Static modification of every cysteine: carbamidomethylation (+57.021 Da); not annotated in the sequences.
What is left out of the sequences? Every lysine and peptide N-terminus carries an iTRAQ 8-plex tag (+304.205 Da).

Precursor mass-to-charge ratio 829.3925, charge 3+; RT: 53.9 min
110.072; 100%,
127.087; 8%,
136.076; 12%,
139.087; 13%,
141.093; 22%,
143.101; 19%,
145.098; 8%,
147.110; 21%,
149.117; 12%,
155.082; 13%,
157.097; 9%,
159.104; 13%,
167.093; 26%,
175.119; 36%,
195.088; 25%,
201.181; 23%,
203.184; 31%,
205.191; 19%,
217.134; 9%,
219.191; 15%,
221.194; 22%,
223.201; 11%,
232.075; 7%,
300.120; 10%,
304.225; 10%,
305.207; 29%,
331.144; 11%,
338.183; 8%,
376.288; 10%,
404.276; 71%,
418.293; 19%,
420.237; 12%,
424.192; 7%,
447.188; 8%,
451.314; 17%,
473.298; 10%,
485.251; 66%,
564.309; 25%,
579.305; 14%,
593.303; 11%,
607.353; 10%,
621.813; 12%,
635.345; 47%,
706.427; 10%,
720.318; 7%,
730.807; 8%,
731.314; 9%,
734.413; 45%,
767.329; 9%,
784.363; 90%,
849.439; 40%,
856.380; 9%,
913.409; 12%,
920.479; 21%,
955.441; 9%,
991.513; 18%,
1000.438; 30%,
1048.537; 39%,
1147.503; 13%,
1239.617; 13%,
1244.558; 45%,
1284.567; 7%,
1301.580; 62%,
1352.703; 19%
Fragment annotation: {"y1 +R": 175.119, "y2 +Y": 338.183, "y3 +F": 485.251, "y6 +PSD": 784.363, "y7 +E": 913.409, "y8 +S": 1000.438, "y9 +F": 1147.503, "y10 +P": 1244.558, "y11 +G": 1301.580, "b1 +V": 404.276, "b2 +C": 564.309, "b3 +A": 635.345, "b4 +V": 734.413, "b5 +N[Deamidated]": 849.439, "b6 +A": 920.479, "b7 +A": 991.513, "b8 +G": 1048.537, "b9^2 +H": 593.303, "b10^2 +G": 621.813, "y6-NH3": 767.329, "y11-NH3": 1284.567, "a1": 376.288, "a3": 607.353, "internal-GP-CO": 127.087, "internal-GP": 155.082, "internal-GH-CO": 167.093, "internal-GH": 195.088, "internal-CA": 232.075, "internal-PSD": 300.120, "internal-CAV": 331.144, "internal-PSDF": 447.188, "imm H": 110.072, "imm Y": 136.076}
Assignment: VCAVN[Deamidated]AAGHGPFSEPSDFYR
Assignment confidence: 0.99
Alternatives: none
Mods: deamidation on N5
Chemical formula: C103[13C]7H160N29[15N]O34S
Theoretical neutral mass: 2485.1639 Da
Intensity explained: 68%
Bond coverage: 17 of 19
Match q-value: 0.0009
Precursor neutral mass: 2485.156 Da

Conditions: Taxon: Sus scrofa domesticus. Muscle lysed in SDS/urea buffer with PMSF, reduced with TCEP, alkylated with iodoacetamide, trypsin digested, iTRAQ 8-plex labelled, pooled and fractionated; nano-LC-MS/MS on an Orbitrap instrument. Protease for the digest: trypsin. The fragmentation method was HCD, and the measurements were made on Orbitrap Fusion.